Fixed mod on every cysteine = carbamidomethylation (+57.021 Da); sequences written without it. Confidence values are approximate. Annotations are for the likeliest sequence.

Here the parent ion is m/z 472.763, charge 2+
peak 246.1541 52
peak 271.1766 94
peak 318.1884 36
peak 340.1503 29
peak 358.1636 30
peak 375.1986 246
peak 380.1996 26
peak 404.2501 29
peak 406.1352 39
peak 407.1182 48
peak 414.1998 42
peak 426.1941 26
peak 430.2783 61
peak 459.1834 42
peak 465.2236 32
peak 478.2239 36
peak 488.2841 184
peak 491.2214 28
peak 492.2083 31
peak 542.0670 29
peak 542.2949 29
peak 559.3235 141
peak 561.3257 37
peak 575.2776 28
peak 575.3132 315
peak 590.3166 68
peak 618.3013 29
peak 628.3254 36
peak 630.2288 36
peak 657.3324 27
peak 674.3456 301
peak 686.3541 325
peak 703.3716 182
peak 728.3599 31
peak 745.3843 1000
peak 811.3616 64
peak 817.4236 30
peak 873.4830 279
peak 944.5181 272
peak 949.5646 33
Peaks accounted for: 246.1541 [y(2)+ +AR], 430.2783 [y(4)+ +LA], 559.3235 [y(5)+ +E], 674.3456 [y(6)+ +D], 745.3843 [y(7)+ +A], 873.4830 [y(8)+ +K], 271.1766 [b(3)+ +AKA], 628.3254 [b(6)+ +DEL], 542.2949 [y(5)-NH3+], 657.3324 [y(6)-NH3+], 728.3599 [y(7)-NH3+], 944.5181 [prec+], 340.1503 [internal DEL-H2O], 358.1636 [internal DEL]
Interpretation: AKADELAAR - near certain, 99%
Modified residues: none
Share of listed intensity explained: 54%
Bonds covered: 7 of 8
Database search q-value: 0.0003
Protein match: Parvulin-like PPIase (CCNA_01971, A0A0H3C975)
Residues: 502-510
Protein's organism: Caulobacter vibrioides
Probably co-isolated: ENQSLEAR (2+, m/z 473.73): 375.1986 [y(3)+], 459.1834 [b(4)+], 488.2841 [y(4)+], 575.3132 [y(5)+], 703.3716 [y(6)+]

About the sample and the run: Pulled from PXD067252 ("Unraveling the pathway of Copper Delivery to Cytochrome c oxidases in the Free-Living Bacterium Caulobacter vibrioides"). The sample under study is from Caulobacter vibrioides NA1000. Recorded for this sample: strain: NA1000; material: whole cells. Enzymatic digestion was performed using trypsin. Tandem mass spectra were obtained on timsTOF Pro.